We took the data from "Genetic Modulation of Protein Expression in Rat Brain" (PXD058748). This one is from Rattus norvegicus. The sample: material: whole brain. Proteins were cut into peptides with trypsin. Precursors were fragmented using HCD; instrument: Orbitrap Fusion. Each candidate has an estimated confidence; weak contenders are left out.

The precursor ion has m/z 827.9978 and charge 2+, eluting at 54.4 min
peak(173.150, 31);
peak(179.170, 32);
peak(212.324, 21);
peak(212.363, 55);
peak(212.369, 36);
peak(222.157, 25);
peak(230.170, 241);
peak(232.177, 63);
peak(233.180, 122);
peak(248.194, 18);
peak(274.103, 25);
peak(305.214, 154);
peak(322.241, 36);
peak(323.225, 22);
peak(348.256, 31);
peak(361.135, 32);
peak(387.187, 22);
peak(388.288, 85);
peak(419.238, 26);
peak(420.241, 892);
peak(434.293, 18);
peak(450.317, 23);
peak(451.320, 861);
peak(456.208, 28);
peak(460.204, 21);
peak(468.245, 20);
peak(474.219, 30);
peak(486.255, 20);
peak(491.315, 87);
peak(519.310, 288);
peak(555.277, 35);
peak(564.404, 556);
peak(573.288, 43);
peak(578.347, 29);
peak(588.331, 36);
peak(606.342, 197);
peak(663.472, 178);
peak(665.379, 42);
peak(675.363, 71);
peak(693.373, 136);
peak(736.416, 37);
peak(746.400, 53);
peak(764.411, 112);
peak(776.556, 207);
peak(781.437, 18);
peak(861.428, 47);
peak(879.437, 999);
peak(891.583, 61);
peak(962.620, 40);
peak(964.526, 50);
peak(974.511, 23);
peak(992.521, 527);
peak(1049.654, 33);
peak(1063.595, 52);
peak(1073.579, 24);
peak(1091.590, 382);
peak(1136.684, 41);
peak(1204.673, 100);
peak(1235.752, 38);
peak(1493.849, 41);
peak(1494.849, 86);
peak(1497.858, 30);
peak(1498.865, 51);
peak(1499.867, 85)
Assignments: internal SAD = 274.10, tag ion = 305.21, internal SSAD = 361.14, internal SADL = 387.19, b1 = 420.24, y1-NH3 = 434.29, y1 = 451.32, a2 = 491.32, b2 = 519.31, y2 = 564.40, a3 = 578.35, b3-H2O = 588.33, b3 = 606.34, y3 = 663.47, a4 = 665.38, b4-H2O = 675.36, b4 = 693.37, a5 = 736.42, b5-H2O = 746.40, b5 = 764.41, y4 = 776.56, b6-H2O = 861.43, b6 = 879.44, y5 = 891.58, y6 = 962.62, a7 = 964.53, b7-H2O = 974.51, b7 = 992.52, y7 = 1049.65, a8 = 1063.60, b8-H2O = 1073.58, b8 = 1091.59, y8 = 1136.68, b9 = 1204.67, y9 = 1235.75
Interpretation: [+304.2071]-DVSSADLVIK[+304.2071], 0.99
Modifications: a TMTpro tag on the N-terminus and a TMTpro tag on K10
Formula: C61[13C]14H129N13[15N]4O23
Precursor mass error: +0.7 ppm
Explained intensity: 82%
Taxon: Rattus norvegicus